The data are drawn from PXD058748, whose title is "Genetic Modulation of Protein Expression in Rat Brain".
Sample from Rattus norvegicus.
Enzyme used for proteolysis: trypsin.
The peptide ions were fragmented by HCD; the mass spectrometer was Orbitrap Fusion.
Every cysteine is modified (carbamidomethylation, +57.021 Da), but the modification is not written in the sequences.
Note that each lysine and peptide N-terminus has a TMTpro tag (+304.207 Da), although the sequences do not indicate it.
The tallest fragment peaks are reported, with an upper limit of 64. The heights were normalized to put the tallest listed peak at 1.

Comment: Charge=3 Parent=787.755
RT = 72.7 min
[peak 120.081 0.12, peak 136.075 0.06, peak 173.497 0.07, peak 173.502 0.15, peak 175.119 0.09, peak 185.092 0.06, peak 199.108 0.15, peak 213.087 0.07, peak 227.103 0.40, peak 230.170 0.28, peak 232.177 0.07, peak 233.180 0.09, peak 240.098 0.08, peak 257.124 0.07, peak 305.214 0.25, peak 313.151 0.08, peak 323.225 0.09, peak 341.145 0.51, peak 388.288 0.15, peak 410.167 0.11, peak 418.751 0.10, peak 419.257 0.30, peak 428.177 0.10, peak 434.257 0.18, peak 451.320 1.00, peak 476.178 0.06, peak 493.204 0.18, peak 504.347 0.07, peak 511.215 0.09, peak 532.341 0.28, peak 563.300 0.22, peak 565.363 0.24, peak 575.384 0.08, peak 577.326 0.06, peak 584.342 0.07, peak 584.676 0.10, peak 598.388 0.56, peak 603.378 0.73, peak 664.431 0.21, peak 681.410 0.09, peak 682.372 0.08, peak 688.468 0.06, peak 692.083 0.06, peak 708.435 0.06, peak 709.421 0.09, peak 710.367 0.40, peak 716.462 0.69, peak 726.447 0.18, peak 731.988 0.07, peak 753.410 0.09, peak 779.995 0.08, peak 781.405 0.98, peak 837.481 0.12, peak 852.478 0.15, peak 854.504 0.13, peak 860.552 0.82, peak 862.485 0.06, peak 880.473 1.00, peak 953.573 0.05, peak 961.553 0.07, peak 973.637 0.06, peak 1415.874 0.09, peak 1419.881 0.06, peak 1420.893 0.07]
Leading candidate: EEFAVPENSTVQQFK (99%)
Chemical formula: C94[13C]14H167N21[15N]4O33 | Matched intensity: 48% | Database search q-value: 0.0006 | Source protein: Ubiquilin 2 (Ubqln2, D4AA63) | Protein positions: 44-58 | Species: Rattus norvegicus
Peak annotations: y1 (451.320), y2 (598.388), y3 (726.447), y4 (854.504), y5 (953.573), b1 (434.257), b2 (563.300), b3 (710.367), b4 (781.405), b5 (880.473), y3-H2O (708.435), y3-NH3 (709.421), y4-NH3 (837.481), a3 (682.372), a4 (753.410), a5 (852.478), internal PEN (341.145), internal PENS (428.177), F immonium (120.081), cleaved tag (305.214)